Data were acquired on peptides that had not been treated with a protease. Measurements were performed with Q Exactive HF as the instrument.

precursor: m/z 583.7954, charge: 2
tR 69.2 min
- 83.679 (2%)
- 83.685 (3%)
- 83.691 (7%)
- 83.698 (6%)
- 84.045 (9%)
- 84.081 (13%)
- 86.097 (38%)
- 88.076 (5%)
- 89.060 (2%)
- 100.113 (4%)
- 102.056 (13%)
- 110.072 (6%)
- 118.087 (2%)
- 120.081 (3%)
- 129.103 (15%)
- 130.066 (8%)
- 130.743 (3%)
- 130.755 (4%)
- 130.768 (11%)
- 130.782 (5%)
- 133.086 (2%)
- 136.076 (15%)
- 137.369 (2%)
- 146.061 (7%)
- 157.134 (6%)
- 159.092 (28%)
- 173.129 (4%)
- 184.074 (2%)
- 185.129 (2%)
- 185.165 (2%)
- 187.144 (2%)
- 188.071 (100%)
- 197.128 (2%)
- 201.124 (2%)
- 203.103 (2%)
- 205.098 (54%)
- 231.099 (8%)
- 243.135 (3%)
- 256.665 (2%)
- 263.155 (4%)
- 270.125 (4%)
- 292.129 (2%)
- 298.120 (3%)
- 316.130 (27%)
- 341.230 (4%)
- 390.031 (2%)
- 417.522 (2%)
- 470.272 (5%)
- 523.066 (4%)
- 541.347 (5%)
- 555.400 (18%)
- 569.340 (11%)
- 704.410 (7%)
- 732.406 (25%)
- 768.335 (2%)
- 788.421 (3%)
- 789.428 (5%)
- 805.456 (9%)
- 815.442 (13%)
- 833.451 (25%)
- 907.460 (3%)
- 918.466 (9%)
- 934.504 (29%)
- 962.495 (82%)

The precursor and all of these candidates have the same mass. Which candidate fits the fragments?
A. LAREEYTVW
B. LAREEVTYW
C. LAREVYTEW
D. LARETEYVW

C. The b and y ions that match come to 5 for A, 5 for B, 8 for C and 5 for D.

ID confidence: 99%
Peak assignments:
84.045,E-H2O immonium
86.097,L/I immonium
102.056,E immonium
136.076,Y immonium
157.134,a2
159.092,W immonium
185.129,b2
203.103,TE-CO internal
205.098,y1
231.099,TE internal
316.130,y2-H2O
341.230,b3
470.272,b4
541.347,a5
569.340,b5
704.410,a6
732.406,b6
805.456,a7
815.442,b7-H2O
833.451,b7
934.504,a8
962.495,b8